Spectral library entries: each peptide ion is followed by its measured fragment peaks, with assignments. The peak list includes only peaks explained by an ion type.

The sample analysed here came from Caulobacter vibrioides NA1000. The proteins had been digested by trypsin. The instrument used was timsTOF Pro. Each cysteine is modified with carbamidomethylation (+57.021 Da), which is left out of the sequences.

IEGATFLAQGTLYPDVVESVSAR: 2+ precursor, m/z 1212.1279
[300.150]=2 <b3>
[432.253]=1 <y4>
[519.288]=2 <y5>
[619.304]=3 <b6>
[648.337]=4 <y6>
[732.387]=3 <b7>
[747.401]=2 <y7>
[785.422]=3 <b8-H2O>
[803.441]=1 <b8>
[913.480]=1 <b9-H2O>
[931.479]=3 <b9>
[1027.021]=1 <y19^2+>
[1058.541]=19 <y10>
[1071.552]=1 <b11-H2O>
[1089.571]=1 <b11>
[1185.625]=1 <b12-NH3>
[1202.637]=10 <b12>
[1221.613]=9 <y11>
[1365.705]=2 <b13>
[1492.776]=1 <y14>
[2423.246]=100 <p>
Estimated confidence: near certain, 99%

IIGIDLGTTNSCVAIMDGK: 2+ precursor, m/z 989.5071
[204.137]=8 <y2>
[227.176]=6 <b2>
[284.196]=39 <b3>
[319.163]=18 <y3>
[342.205]=6 <int IDL>
[369.286]=19 <a4>
[397.279]=25 <b4>
[399.227]=27 <int IGID>
[450.200]=100 <y4>
[484.311]=8 <a5>
[494.294]=4 <b5-H2O>
[512.309]=67 <b5>
[563.287]=42 <y5>
[597.396]=19 <a6>
[625.395]=32 <b6>
[634.319]=58 <y6>
[682.414]=17 <b7>
[733.394]=20 <y7>
[783.465]=11 <b8>
[866.495]=6 <b9-H2O>
[884.511]=5 <b9>
[893.425]=9 <y8>
[998.546]=4 <b10>
[1195.541]=18 <y11>
[1353.603]=5 <y13>
[1581.728]=14 <y15>
[1733.820]=8 <y17-H2O>
[1751.835]=25 <y17>
[1864.918]=22 <y18>
Estimated confidence: near certain, 99%

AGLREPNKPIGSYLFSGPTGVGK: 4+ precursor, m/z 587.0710
[360.223]=22 <y4>
[398.252]=12 <b4>
[461.269]=7 <y5>
[527.295]=51 <b5>
[538.813]=8 <b10^2+>
[558.323]=54 <y6>
[597.324]=32 <y7-H2O>
[601.837]=16 <b12-H2O^2+>
[615.346]=57 <y7>
[631.350]=8 <int PIGSYL>
[684.374]=11 <y8-H2O>
[692.373]=47 <b13^2+>
[702.379]=100 <y8>
[738.391]=37 <b7>
[740.412]=16 <b14-NH3^2+>
[849.454]=54 <y9>
[866.480]=32 <b8>
[1220.680]=38 <b12>
[1496.822]=24 <b14>
Estimated confidence: near certain, 99%

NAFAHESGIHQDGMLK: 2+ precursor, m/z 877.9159
[333.160]=1 <b3>
[404.192]=4 <b4>
[563.288]=3 <y5>
[670.292]=5 <b6>
[691.338]=1 <y6>
[795.852]=1 <b15-H2O^2+>
[804.864]=4 <b15^2+>
[869.403]=3 <p-NH3^2+>
[927.441]=1 <b9>
[1085.542]=1 <y10>
[1405.647]=1 <y13-NH3>
[1569.751]=3 <y14>
[1754.830]=100 <p>
Estimated confidence: near certain, 99%